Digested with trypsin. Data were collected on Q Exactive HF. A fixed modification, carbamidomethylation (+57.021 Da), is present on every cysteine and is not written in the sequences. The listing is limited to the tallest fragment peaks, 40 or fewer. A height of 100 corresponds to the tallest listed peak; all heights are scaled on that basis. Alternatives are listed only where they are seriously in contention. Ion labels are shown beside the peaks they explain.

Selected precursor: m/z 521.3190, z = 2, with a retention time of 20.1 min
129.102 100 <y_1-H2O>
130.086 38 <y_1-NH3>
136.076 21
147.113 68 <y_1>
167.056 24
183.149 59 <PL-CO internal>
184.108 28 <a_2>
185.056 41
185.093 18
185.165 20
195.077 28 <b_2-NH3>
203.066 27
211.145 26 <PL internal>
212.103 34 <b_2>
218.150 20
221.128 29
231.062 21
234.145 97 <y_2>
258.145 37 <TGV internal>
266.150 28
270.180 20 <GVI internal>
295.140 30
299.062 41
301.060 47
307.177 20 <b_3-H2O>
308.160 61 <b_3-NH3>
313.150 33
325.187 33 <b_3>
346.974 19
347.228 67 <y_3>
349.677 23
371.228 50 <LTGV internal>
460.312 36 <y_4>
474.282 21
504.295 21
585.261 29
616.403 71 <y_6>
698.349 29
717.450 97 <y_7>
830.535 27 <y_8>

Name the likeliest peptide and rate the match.
NPLTGVIISK (confident)

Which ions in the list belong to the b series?
b2 and b3.